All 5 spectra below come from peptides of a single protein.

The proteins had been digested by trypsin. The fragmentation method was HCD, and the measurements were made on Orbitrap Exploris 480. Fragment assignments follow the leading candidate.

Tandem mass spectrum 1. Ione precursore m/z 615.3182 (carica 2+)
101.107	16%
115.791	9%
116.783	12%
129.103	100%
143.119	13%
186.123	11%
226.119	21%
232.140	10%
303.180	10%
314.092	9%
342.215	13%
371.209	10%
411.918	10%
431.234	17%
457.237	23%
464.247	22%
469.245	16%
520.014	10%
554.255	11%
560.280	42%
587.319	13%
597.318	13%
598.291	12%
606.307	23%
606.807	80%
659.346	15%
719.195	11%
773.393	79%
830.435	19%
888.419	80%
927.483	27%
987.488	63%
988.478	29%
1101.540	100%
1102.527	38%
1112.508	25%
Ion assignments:
- 101.107: a1
- 226.119: b2-NH3
- 232.140: y2
- 303.180: y3
- 342.215: b3
- 431.234: y4
- 457.237: b4
- 554.255: b5-NH3
- 560.280: y5
- 606.307: p-H2O^2
- 606.807: p-NH3^2
- 659.346: y6
- 773.393: y7
- 888.419: y8
- 987.488: y9
- 1101.540: y10
Shortlist: {"KNVDNVEQAGR": "confident, 99%"}

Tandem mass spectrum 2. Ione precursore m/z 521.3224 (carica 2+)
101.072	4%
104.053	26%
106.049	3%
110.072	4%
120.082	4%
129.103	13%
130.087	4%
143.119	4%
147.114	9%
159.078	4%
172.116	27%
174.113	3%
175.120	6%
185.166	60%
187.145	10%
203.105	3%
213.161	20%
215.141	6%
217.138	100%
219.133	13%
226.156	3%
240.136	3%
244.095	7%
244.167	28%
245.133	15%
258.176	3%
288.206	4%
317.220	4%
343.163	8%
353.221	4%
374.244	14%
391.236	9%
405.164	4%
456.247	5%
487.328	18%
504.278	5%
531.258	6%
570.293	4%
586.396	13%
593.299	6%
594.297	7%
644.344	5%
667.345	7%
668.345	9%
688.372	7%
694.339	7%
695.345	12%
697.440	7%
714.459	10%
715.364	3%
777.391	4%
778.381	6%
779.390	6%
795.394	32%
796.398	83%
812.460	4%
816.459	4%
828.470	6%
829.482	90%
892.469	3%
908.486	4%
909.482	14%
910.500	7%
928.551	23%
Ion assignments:
- 101.072: imm. Q
- 129.103: y1-H2O
- 130.087: y1-NH3
- 147.114: y1
- 185.166: a2
- 213.161: b2
- 244.167: y5^2
- 317.220: y3
- 343.163: internal-VDQ
- 374.244: y4
- 456.247: b4
- 487.328: y5
- 586.396: y6
- 714.459: y7
- 812.460: y8-NH3
- 829.482: y8
- 928.551: y9
Shortlist: {"IVDQVIGGIK": "confident, 99%"}

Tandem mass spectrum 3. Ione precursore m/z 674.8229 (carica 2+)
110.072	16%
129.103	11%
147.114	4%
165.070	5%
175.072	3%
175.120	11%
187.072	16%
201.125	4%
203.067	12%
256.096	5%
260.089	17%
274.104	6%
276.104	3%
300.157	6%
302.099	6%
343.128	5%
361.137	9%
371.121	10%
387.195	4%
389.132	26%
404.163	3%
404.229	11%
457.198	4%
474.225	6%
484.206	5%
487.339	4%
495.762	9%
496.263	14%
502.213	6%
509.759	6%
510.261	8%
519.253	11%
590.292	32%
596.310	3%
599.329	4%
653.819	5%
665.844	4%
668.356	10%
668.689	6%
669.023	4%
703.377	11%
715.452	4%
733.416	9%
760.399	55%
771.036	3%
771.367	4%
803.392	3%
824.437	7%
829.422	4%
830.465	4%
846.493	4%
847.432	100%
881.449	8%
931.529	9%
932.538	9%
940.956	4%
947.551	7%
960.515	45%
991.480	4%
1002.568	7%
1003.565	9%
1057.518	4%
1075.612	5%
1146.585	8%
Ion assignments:
- 175.072: a2
- 175.120: y1
- 187.072: internal-GE
- 201.125: internal-LS
- 203.067: b2
- 260.089: b3
- 300.157: internal-GEL
- 302.099: internal-DGE
- 361.137: a4
- 371.121: b4-H2O
- 389.132: b4
- 404.229: y3
- 474.225: a5
- 484.206: b5-H2O
- 502.213: b5
- 519.253: y4
- 590.292: y5
- 703.377: y6
- 760.399: y7
- 829.422: y8-H2O
- 847.432: y8
- 960.515: y9
- 1146.585: y11
Shortlist: {"SDGELSGLADQTR": "confident, 99%"}
Likely interfering peptide: IDRNPLDGHATDLDAIKR [z=3] - y4 487.339, y6 715.452, b8 881.449, y8 931.529, y9 1002.568

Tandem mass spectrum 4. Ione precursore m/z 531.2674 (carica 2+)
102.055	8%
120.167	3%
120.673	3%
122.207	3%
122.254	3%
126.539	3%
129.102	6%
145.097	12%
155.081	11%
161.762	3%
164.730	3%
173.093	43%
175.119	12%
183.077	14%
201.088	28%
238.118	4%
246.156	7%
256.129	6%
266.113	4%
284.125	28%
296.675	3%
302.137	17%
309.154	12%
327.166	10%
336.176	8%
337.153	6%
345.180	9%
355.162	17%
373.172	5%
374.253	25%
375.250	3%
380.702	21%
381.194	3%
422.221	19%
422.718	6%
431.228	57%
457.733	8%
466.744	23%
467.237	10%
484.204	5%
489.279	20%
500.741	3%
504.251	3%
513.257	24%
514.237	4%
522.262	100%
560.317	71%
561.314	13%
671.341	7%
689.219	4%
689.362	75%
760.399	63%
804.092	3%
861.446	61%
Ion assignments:
- 102.055: a1
- 173.093: a2
- 175.119: y1
- 183.077: b2-H2O
- 201.088: b2
- 246.156: y2
- 284.125: b3-H2O
- 302.137: b3
- 336.176: y6-H2O^2
- 345.180: y6^2
- 355.162: b4-H2O
- 373.172: b4
- 374.253: y3
- 380.702: y7^2
- 422.221: y8-H2O^2
- 422.718: y8-NH3^2
- 431.228: y8^2
- 457.733: y9-H2O^2
- 466.744: y9^2
- 484.204: b5-H2O
- 489.279: y4
- 522.262: p-H2O^2
- 560.317: y5
- 671.341: y6-H2O
- 689.362: y6
- 760.399: y7
- 861.446: y8
Shortlist: {"EATAEADKAR": "confident, 99%"}

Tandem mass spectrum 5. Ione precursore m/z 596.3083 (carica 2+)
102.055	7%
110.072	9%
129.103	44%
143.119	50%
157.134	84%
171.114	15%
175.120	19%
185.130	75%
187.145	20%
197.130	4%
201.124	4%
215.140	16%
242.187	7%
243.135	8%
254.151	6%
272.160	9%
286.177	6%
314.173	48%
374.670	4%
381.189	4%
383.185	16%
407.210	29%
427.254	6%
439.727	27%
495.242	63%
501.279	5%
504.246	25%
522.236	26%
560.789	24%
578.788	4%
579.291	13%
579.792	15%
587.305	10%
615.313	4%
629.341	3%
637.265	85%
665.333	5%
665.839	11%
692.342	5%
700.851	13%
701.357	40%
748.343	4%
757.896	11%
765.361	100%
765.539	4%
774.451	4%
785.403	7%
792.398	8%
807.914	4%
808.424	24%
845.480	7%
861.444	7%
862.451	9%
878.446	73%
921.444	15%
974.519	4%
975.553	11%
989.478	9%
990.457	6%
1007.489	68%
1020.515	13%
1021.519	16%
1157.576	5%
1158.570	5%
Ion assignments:
- 102.055: imm. E
- 157.134: a2
- 175.120: y1
- 185.130: b2
- 215.140: internal-LE-CO
- 242.187: internal-LK
- 243.135: internal-LE
- 286.177: a3
- 314.173: b3
- 374.670: y6-NH3^2
- 383.185: y6^2
- 407.210: y3
- 427.254: b4
- 439.727: y7^2
- 495.242: y8-H2O^2
- 504.246: y8^2
- 522.236: y4
- 560.789: y9^2
- 587.305: p-H2O^2
- 637.265: y5
- 765.361: y6
- 785.403: b7
- 878.446: y7
- 989.478: y8-H2O
- 990.457: y8-NH3
- 1007.489: y8
Shortlist: {"ALELKDDMTR": "confident, 99%"}

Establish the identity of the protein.
Methyl-accepting chemotaxis protein (C3Y92_02565, A0A4P6HY14, Solidesulfovibrio carbinolicus).

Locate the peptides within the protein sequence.
EATAEADKAR (373-382), IVDQVIGGIK (473-482), ALELKDDMTR (488-497), KNVDNVEQAGR (574-584), SDGELSGLADQTR (652-664).

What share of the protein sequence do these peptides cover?
The coverage comes to 54 of 696 residues, or 8%.